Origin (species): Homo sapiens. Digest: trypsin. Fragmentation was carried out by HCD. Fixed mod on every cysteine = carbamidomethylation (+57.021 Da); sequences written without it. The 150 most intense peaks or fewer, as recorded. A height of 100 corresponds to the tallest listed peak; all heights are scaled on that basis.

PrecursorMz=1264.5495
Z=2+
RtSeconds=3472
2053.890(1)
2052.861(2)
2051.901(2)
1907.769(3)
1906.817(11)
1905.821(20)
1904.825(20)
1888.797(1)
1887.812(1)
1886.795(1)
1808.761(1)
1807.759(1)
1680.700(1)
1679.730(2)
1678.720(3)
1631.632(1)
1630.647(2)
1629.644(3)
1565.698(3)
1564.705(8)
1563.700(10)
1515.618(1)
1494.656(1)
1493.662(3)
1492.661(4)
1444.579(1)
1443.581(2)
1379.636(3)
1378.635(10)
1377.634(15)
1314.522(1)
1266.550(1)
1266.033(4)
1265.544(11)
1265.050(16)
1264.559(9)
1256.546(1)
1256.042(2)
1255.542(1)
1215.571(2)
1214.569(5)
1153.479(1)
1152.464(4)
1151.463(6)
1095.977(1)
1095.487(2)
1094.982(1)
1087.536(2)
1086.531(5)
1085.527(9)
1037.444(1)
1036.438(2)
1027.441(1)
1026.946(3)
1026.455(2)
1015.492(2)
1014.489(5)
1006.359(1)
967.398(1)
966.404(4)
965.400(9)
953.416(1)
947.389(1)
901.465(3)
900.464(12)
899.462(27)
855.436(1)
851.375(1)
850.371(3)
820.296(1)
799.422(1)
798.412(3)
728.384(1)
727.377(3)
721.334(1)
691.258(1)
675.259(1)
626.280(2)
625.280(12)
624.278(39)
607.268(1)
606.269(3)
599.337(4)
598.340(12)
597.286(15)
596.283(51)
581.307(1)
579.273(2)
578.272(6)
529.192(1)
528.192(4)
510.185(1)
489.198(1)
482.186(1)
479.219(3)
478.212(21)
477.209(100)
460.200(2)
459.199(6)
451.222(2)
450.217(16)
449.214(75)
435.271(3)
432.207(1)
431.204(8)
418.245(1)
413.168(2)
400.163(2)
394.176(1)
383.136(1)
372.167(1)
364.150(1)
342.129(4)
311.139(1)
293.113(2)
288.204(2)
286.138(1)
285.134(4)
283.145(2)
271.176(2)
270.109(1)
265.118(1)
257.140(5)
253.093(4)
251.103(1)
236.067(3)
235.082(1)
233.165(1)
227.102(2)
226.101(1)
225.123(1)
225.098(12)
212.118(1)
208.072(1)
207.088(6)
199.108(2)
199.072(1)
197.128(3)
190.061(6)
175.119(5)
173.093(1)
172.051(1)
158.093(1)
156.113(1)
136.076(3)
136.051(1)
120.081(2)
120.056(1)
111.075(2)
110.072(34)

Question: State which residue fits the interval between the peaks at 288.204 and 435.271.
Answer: The gap amounts to 147.067; the matching residue is phenylalanine (F) at residue mass 147.068.

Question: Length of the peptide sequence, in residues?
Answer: 21 amino acid residues.

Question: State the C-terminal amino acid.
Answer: Residue: arginine (R).

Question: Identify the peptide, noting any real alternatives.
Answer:
1) [Gln->pyro-Glu]-QIDHFPEDADYEADTAEYFLR (confidence 0.99)

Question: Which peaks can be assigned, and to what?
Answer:
- 175.119: y(1)
- 288.204: y(2)
- 435.271: y(3)
- 598.340: y(4)
- 727.377: y(5)
- 798.412: y(6)
- 899.462: y(7)
- 1014.489: y(8)
- 1085.527: y(9)
- 1214.569: y(10)
- 1377.634: y(11)
- 1492.661: y(12)
- 1563.700: y(13)
- 1678.720: y(14)
- 1807.759: y(15)
- 1904.825: y(16)
- 2051.901: y(17)
- 1026.455: y(17)++
- 1094.982: y(18)++
- 225.123: b(2)
- 477.209: b(4)
- 624.278: b(5)
- 721.334: b(6)
- 850.371: b(7)
- 965.400: b(8)
- 1036.438: b(9)
- 1151.463: b(10)
- 1314.522: b(11)
- 1443.581: b(12)
- 1629.644: b(14)
- 158.093: y(1)-NH3
- 271.176: y(2)-NH3
- 418.245: y(3)-NH3
- 581.307: y(4)-NH3
- 1886.795: y(16)-H2O
- 459.199: b(4)-H2O
- 606.269: b(5)-H2O
- 947.389: b(8)-H2O
- 197.128: a(2)
- 449.214: a(4)
- 596.283: a(5)
- 1255.542: prec-H2O++
- 173.093: int TA
- 199.108: int PE-CO
- 225.098: int DH-CO
- 227.102: int PE
- 253.093: int DH
- 257.140: int HF-CO
- 265.118: int YE-CO
- 283.145: int YF-CO
- 285.134: int HF
- 293.113: int YE
- 311.139: int YF
- 342.129: int PED
- 364.150: int YEA
- 400.163: int DHF
- 413.168: int PEDA
- 489.198: int FPED
- 528.192: int PEDAD
- 691.258: int PEDADY
- 110.072: Imm-H
- 120.081: Imm-F
- 136.076: Imm-Y
- 111.075: Imm-H 13C
- 226.101: int DH-CO 13C
- 286.138: int HF 13C
- 450.217: a(4) 13C
- 451.222: a(4) 13C2
- 460.200: b(4)-H2O 13C
- 478.212: b(4) 13C
- 479.219: b(4) 13C2
- 529.192: int PEDAD 13C
- 597.286: a(5) 13C
- 607.268: b(5)-H2O 13C
- 625.280: b(5) 13C
- 626.280: b(5) 13C2
- 728.384: y(5) 13C
- 799.422: y(6) 13C
- 851.375: b(7) 13C
- 900.464: y(7) 13C
- 901.465: y(7) 13C2
- 966.404: b(8) 13C
- 1015.492: y(8) 13C
- 1037.444: b(9) 13C
- 1086.531: y(9) 13C
- 1087.536: y(9) 13C2
- 1095.487: y(18)++ 13C
- 1152.464: b(10) 13C
- 1215.571: y(10) 13C
- 1256.042: prec-H2O++ 13C
- 1256.546: prec-H2O++ 13C2
- 1378.635: y(11) 13C
- 1379.636: y(11) 13C2
- 1444.579: b(12) 13C
- 1493.662: y(12) 13C
- 1494.656: y(12) 13C2
- 1564.705: y(13) 13C
- 1565.698: y(13) 13C2
- 1630.647: b(14) 13C
- 1679.730: y(14) 13C
- 1808.761: y(15) 13C
- 1887.812: y(16)-H2O 13C
- 1905.821: y(16) 13C
- 1906.817: y(16) 13C2